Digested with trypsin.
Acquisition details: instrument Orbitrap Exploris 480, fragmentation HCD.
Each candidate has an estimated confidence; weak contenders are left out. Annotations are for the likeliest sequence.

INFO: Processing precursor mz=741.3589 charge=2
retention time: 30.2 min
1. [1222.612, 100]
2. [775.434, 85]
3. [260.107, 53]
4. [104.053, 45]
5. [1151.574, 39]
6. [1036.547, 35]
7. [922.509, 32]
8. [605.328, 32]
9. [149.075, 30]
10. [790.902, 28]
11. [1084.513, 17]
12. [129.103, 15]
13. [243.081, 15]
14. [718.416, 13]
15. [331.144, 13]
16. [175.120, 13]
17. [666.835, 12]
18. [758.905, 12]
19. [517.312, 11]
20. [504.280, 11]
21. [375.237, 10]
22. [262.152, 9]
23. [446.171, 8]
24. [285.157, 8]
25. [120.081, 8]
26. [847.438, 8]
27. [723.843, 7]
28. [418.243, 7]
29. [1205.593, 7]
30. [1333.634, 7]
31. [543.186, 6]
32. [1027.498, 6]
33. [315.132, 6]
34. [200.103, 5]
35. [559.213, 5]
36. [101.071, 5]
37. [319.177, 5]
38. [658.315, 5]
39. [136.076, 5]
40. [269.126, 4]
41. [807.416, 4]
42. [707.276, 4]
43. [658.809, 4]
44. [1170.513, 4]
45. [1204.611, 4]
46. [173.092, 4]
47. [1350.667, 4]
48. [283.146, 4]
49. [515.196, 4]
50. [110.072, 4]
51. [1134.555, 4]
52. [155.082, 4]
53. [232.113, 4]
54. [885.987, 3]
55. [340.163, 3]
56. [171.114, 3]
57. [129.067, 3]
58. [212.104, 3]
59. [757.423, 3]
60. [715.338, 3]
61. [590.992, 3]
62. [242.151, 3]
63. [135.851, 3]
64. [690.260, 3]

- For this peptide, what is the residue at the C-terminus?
  Residue: arginine (R).

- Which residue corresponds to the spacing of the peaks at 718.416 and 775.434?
  For a gap of 57.018, the match is glycine (G), with residue mass 57.021.

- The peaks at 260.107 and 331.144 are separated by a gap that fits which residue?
  The spacing of 71.037 matches alanine (A), whose residue mass is 71.037.

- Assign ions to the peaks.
  101.07 → Imm-Q
104.05 → Imm-M
120.08 → Imm-F
171.11 → int. GL
175.12 → y1
200.10 → int. QA
232.11 → a2
243.08 → b2-17
260.11 → b2
262.15 → y2
315.13 → int. QAD
331.14 → b3
375.24 → y3
446.17 → b4
504.28 → y4
543.19 → b5-17
605.33 → y5
666.84 → y12-18^2
690.26 → b6-17
718.42 → y6
757.42 → y7-18
775.43 → y7
922.51 → y8
1036.55 → y9
1134.56 → y10-17
1151.57 → y10
1204.61 → y11-18
1205.59 → y11-17
1222.61 → y11
1333.63 → y12-17
1350.67 → y12

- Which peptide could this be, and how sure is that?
  MQADNFGLTELSR
ID confidence: 0.99

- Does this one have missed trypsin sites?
  No missed sites.

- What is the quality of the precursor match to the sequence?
  Calculated m/z 741.3563 implies an error of +3.5 ppm.

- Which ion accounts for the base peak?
  Peak m/z 1222.612 -> y11: the last 11 residues (ADNFGLTELSR), charge 1+.